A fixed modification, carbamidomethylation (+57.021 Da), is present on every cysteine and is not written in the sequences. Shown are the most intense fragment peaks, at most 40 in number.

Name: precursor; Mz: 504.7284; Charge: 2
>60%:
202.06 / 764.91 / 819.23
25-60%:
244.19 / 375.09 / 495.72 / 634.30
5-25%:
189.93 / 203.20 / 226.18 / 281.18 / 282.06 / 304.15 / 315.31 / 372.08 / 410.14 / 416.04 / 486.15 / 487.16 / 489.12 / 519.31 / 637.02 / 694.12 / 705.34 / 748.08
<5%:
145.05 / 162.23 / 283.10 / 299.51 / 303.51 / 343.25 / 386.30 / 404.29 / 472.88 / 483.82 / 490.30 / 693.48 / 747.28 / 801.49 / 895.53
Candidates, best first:
1) [Acetyl]-M[Oxidation]NADFGAPK (99%)
Mods: acetylation on the N-terminus and oxidation on M1 | Chemical formula: C43H65N11O15S | Monoisotopic mass: 1007.4382 Da | Intensity explained: 51% | Backbone bonds with an ion: 7 of 8 | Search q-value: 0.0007 | From protein: Pyrophosphate--fructose 6-phosphate 1-phosphotransferase subunit alpha (P0410E11.122, B9G0G9) | Protein positions: 1-9 | Residues the ladder does not order: P8-K9
Peak annotations: y2 +PK at 244.19 | y3 +A at 315.31 | y4 +G at 372.08 | y5 +F at 519.31 | y6 +D at 634.30 | y7 +A at 705.34 | y8 +N at 819.23 | y8(2+) at 410.14 | b1 +[Acetyl]-M[Oxidation] at 189.93 | b2 +N at 304.15 | b3 +A at 375.09 | b5 +DF at 637.02 | b6 +G at 694.12 | y2-H2O at 226.18 | y8-H2O at 801.49 | b7-H2O at 747.28 | b7-NH3 at 748.08 | precursor-H2O(2+) at 495.72

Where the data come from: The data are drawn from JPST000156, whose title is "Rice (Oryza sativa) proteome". Sample: Oryza sativa. Sample details: material: undifferentiated cultured cells; extract: tryptic digest; fraction: SCX flow-through. The proteins had been digested by trypsin. Acquisition details: instrument LTQ Orbitrap, fragmentation CID. Fragment m/z values are accurate only to about 0.5.